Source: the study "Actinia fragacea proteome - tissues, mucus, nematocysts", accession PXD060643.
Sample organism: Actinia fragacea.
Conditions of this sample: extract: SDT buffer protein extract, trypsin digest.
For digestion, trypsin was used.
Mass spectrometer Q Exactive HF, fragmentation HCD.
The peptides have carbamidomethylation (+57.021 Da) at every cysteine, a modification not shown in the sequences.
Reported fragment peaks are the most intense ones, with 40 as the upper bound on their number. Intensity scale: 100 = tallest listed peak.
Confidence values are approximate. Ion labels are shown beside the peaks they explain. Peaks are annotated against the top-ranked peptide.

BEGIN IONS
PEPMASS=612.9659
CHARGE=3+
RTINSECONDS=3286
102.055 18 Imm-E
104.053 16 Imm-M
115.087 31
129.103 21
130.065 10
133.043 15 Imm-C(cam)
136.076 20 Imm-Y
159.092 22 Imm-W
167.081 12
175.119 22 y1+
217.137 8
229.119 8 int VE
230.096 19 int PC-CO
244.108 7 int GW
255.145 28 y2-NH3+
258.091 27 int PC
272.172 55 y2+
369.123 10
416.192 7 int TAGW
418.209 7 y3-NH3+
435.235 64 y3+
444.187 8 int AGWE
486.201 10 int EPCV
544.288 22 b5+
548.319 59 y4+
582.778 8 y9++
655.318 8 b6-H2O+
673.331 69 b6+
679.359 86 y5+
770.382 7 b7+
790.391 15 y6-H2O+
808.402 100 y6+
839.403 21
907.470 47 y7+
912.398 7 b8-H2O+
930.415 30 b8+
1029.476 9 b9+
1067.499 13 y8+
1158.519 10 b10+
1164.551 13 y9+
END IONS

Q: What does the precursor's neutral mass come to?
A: 1835.876 Da, calculated as (m/z − 1.00728) × 3.

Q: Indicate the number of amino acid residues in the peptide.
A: Number of residues: 15.

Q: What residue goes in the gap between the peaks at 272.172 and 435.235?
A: The step is 163.063; tyrosine (Y) has residue mass 163.063 and matches it.

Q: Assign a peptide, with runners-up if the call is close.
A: {"KTAGWEPCVEMLYPR": "very strong, 99%"}

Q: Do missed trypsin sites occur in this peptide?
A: Yes, 1; the enzyme did not cut after K1.